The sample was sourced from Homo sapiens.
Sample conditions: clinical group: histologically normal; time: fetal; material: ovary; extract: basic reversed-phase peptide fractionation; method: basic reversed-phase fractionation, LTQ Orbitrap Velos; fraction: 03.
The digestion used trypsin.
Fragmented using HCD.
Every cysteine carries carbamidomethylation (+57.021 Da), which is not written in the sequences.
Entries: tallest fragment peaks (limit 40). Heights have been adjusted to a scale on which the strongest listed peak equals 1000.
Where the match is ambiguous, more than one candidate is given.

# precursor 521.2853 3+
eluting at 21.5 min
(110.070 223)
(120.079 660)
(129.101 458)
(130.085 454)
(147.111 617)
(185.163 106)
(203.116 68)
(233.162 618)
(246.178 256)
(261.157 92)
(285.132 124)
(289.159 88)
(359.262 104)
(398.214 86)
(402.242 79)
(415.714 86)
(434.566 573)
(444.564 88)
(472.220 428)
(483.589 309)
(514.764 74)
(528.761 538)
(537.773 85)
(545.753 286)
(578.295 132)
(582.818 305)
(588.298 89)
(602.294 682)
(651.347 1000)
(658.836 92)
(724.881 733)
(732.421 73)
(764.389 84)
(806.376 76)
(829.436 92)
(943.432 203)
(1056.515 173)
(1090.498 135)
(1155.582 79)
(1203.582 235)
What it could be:
- IFHERFPFELVK: 0.65
- IFHERFPFEIVK: 0.25
These differ only by I and L, which have the same mass.
Neutral mass: 1560.834 Da
Fragment matches for the first candidate: y10++ 651.347; y11++ 724.881; b9++ 602.294; Imm-F 120.079; a2 233.162; y1 147.111; y10+++ 434.566; y1-H2O 129.101; y1-NH3 130.085; y11+++ 483.589; y9++ 582.818; y2 246.178; b9 1203.582; Imm-H 110.070; internal-FH 285.132; y3 359.262; b2 261.157; b10++ 658.836; b3 398.214; b6++ 415.714; b8++ 537.773; y6 732.421